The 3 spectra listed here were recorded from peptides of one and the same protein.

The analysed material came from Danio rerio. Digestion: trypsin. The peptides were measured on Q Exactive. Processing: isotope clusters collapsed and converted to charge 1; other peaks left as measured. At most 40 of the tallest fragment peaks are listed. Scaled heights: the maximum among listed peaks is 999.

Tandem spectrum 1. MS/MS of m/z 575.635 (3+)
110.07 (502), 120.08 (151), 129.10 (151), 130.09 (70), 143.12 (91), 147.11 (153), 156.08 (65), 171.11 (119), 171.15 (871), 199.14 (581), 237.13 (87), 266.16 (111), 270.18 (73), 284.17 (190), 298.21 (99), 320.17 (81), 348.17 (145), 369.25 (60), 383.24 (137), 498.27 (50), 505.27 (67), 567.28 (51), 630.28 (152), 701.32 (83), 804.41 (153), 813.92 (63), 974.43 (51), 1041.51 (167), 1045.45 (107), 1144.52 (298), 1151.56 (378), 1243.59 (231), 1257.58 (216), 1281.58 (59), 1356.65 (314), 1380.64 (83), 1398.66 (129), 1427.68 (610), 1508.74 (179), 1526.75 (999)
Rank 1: VVVAVTDGRSQDDVHK
Confidence: firm
Labelled peaks: {"110.07": "imm H", "129.10": "y1-H2O", "130.09": "y1-NH3", "143.12": "int. VA-CO", "147.11": "y1", "171.11": "int. VA", "171.15": "a2", "199.14": "b2", "237.13": "int. VH", "266.16": "y2-H2O", "270.18": "int. VVA", "284.17": "y2", "298.21": "b3", "369.25": "b4", "383.24": "y3", "498.27": "y4", "804.41": "y15-H2O++", "1041.51": "y9", "1257.58": "y11", "1356.65": "y12", "1427.68": "y13", "1508.74": "y14-H2O", "1526.75": "y14"}

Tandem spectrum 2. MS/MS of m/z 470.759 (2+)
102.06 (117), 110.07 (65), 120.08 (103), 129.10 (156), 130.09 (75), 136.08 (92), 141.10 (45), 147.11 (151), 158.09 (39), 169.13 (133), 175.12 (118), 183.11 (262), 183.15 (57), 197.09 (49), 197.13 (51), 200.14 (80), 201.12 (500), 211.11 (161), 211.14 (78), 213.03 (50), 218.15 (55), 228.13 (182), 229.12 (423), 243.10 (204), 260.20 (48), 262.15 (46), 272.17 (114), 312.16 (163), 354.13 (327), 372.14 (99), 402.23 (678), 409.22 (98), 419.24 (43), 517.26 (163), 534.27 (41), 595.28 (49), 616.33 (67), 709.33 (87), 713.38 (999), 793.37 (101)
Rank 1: LNPVDPSAK
Confidence: firm
Labelled peaks: {"129.10": "y1-H2O", "130.09": "y1-NH3", "147.11": "y1", "169.13": "int. PV-CO", "197.13": "int. PV", "200.14": "a2", "201.12": "y2-NH3", "211.11": "b2-NH3", "218.15": "y2", "228.13": "b2", "312.16": "int. PVD", "402.23": "y4", "517.26": "y5", "616.33": "y6", "713.38": "y7"}

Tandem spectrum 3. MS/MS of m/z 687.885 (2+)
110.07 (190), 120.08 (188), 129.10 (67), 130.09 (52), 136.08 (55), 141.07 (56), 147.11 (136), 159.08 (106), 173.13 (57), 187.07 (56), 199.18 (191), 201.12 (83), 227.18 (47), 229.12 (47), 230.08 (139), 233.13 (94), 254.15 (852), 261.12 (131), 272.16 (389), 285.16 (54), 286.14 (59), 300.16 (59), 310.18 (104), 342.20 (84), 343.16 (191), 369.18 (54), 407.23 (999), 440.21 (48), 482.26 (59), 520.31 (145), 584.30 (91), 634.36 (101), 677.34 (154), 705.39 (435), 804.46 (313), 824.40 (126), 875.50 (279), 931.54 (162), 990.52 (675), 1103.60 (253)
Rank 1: ASLLDAVANLPYK
Confidence: firm
Labelled peaks: {"129.10": "y1-H2O", "130.09": "y1-NH3", "136.08": "imm Y", "141.07": "b2-H2O", "147.11": "y1", "159.08": "b2", "173.13": "int. SL-CO", "187.07": "int. DA", "199.18": "int. LL-CO", "201.12": "int. SL", "227.18": "int. LL", "229.12": "int. LD", "233.13": "int. PY-CO", "254.15": "b3-H2O", "261.12": "int. PY", "272.16": "b3", "285.16": "int. VAN", "286.14": "int. DAV", "300.16": "int. LDA", "310.18": "y2", "342.20": "int. LLD", "407.23": "y3", "482.26": "b5-H2O", "520.31": "y4", "634.36": "y5", "705.39": "y6", "804.46": "y7", "875.50": "y8", "990.52": "y9", "1103.60": "y10"}

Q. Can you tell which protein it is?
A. Collagen alpha-1(XII) chain (col12a1b, A0A8M6YUY1).